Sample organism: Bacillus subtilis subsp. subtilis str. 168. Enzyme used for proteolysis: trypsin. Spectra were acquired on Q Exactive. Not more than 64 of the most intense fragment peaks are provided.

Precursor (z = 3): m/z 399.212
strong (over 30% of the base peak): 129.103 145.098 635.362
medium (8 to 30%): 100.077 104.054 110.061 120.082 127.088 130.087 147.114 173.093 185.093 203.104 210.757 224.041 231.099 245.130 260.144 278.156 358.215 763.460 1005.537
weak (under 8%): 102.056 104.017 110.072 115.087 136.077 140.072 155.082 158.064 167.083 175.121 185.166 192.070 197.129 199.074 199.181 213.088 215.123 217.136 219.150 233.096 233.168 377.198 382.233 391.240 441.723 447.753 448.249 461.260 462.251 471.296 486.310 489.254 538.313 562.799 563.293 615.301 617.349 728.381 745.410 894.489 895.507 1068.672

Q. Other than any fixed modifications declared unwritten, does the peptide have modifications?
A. No reportable modification.

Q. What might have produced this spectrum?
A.
1) ATEMKPFLMK - 99%

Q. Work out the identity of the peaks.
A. [(102.056, "imm. E"), (104.054, "imm. M"), (120.082, "imm. F"), (129.103, "y1-18"), (130.087, "y1-17"), (145.098, "a2"), (147.114, "y1"), (155.082, "b2-18"), (173.093, "b2"), (203.104, "int(TE-28)"), (213.088, "int(TE-18)"), (217.136, "int(PF-28)"), (231.099, "int(TE)"), (245.130, "int(PF)"), (260.144, "y2-18"), (278.156, "y2"), (358.215, "int(PFL)"), (382.233, "y6^2"), (391.240, "y3"), (447.753, "y7^2"), (486.310, "int(KPFL)"), (489.254, "int(PFLM)"), (538.313, "y4"), (562.799, "y9^2"), (635.362, "y5"), (763.460, "y6"), (1005.537, "y8-18")]

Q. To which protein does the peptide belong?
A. 1-phosphofructokinase (fruK, O31714), residues 170 to 179.

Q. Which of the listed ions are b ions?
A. b2.

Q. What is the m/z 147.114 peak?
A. The peak at m/z 147.114 is y1: the last residue (K), charge 1+.